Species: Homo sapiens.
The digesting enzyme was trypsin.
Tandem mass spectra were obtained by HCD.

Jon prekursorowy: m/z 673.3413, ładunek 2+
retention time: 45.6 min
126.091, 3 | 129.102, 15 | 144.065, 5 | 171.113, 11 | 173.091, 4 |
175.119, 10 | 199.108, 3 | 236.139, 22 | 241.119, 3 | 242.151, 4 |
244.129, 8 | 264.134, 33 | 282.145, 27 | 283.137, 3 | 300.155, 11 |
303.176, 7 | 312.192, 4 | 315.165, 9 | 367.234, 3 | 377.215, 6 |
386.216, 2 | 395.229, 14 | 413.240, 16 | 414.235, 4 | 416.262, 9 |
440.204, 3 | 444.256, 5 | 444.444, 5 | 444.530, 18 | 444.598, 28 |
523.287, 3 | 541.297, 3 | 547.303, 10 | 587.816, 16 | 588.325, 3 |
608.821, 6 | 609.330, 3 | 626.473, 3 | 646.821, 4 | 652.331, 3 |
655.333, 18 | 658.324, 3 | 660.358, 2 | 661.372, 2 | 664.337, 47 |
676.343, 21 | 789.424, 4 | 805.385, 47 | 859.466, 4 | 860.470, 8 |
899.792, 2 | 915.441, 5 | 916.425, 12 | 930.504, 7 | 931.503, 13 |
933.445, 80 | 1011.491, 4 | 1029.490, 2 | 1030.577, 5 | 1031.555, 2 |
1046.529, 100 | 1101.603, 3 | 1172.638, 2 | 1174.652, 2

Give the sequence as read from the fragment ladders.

Precursor: m/z 673.3413; charge: 2+; neutral mass: 1344.668 Da.

y series, C-terminal end first, starting from the mass of water plus a proton (19.018):
y1 175.119: +156.101 = R
y2 303.176: +128.057 = Q
y3 416.262: +113.086 = L/I
y4 547.303: +131.041 = M
y5 676.343: +129.040 = E
y6 805.385: +129.042 = E
y7 933.445: +128.060 = Q
y8 1046.529: +113.084 = L/I
How far from the last y ion to MH+? 299.15 = a gap (could be L/I + W, in either order)

b ladder from the N-terminus, baseline proton = 1.007:
b2 300.155: +299.148 = a gap (could be L/I + W, in either order)
b3 413.240: +113.085 = L/I
b4 541.297: +128.057 = Q

Putting the steps together: <299.148>LQEEMLQR. This is not a full sequence. L is written for L/I.

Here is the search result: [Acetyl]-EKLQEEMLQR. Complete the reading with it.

Gap 299.148 -> [Acetyl]-EK (299.148)
Calculated mass 1344.671 Da; observed 1344.668 Da.

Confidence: 99%
Peak identities:
ion	m/z
y(8)	1046.529
y(7)	933.445
y(6)	805.385
precursor-H2O(2+)	664.337
b(2)-H2O	282.145
y(5)	676.343
b(3)	413.240
y(9)(2+)	587.816
b(3)-H2O	395.229
y(7)-NH3	916.425
b(2)	300.155
y(1)	175.119
y(4)	547.303
y(3)	416.262
y(2)	303.176
y(7)-H2O	915.441
a(1)	144.065
internal-LQ	242.151
b(4)	541.297
b(4)-H2O	523.287
b(5)-H2O	652.331